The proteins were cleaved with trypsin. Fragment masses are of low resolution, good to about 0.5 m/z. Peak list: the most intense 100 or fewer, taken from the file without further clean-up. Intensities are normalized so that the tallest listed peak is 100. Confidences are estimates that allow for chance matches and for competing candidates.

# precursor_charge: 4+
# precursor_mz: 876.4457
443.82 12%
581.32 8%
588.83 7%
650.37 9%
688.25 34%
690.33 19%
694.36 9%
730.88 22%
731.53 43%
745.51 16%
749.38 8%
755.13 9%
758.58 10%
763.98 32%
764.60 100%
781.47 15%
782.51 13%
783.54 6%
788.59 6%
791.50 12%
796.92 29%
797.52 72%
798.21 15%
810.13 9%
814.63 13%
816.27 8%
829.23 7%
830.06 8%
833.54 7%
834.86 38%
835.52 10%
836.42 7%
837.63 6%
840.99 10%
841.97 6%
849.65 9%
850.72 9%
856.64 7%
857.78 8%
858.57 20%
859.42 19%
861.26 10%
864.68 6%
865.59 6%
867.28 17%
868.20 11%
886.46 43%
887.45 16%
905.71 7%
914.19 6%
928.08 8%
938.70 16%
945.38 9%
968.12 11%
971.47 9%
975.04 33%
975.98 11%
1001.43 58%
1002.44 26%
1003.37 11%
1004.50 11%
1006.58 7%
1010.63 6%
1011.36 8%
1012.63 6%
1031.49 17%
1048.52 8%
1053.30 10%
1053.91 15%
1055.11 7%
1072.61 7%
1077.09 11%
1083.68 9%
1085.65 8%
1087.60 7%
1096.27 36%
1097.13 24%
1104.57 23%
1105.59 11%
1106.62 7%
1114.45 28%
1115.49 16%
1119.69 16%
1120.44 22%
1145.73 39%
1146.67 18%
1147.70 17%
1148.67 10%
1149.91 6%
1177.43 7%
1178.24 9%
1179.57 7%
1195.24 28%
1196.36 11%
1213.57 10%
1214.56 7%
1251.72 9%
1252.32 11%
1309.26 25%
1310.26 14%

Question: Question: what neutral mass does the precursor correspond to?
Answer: 3501.754 Da. Working: subtract the proton mass 1.00728 from the m/z, then multiply by 4.

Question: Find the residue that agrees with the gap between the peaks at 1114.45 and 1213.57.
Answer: The distance between the peaks is 99.12, which fits the residue mass of valine (V), 99.07.

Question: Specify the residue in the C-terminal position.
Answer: Lysine, symbol K.

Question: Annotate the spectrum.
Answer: 690.33 (y6), 886.46 (y8), 443.82 (y8^2), 1001.43 (y9), 1114.45 (y10), 1213.57 (y11), 588.83 (b11^2), 745.51 (b14^2), 975.04 (b18^2), 1031.49 (b19^2), 688.25 (b19^3), 1096.27 (b20^2), 1145.73 (b21^2), 763.98 (b21^3), 1195.24 (b22^2), 797.52 (b22^3), 1251.72 (b23^2), 834.86 (b23^3), 1309.26 (b24^2), 887.45 (y8 M+1), 1002.44 (y9 M+1), 1214.56 (y11 M+1)

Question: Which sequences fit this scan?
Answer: DQHSAIKLPADPDTPAYQIEVVLDPVSQEAQK
ID confidence: 99%

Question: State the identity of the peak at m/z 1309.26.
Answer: The m/z 1309.26 peak is b24^2, meaning the first 24 residues (DQHSAIKLPADPDTPAYQIEVVLD), charge 2+.

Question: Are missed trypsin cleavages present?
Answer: 1 altogether: after K7.

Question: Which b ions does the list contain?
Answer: b11, b14, b18, b19, b20, b21, b22, b23 and b24.

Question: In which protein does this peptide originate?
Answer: UDP-glucose:glycoprotein glucosyltransferase 1 (A0A8W8IXA6), residues 952 to 983; the same sequence is also encoded elsewhere (other genes: 1).